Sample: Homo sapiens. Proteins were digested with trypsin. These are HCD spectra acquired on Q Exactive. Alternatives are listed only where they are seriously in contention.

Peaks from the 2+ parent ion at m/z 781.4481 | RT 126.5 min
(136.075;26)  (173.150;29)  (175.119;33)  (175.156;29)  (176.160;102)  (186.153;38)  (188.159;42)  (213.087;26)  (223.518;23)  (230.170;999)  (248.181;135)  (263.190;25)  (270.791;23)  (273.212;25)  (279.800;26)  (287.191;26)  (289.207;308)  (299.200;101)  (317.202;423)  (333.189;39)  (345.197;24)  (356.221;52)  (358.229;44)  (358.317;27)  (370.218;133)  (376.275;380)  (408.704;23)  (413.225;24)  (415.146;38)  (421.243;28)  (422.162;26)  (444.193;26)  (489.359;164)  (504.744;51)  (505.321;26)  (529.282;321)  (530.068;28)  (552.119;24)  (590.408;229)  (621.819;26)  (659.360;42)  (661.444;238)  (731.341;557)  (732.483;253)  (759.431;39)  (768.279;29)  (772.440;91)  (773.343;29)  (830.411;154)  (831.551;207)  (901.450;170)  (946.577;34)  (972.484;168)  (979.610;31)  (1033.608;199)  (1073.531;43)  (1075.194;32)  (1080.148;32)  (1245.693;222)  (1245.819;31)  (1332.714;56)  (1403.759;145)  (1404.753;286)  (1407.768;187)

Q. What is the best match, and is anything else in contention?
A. (+229.16)-SPDSDVAATLK(+229.16)
ID confidence: near certain
Alternatives: n/a

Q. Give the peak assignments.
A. 230.170 = tag ion, 731.341 = b5, 317.202 = b1, 376.275 = y1, 529.282 = b3, 289.207 = a1, 732.483 = y5, 661.444 = y4, 590.408 = y3, 1245.693 = y10, 831.551 = y6, 1033.608 = y8, 901.450 = b7, 972.484 = b8, 489.359 = y2, 830.411 = b6, 772.440 = prec-H2O^2, 358.229 = y5-NH3^2, 1073.531 = b9, 415.146 = int PDSD, 946.577 = y7, 213.087 = int PD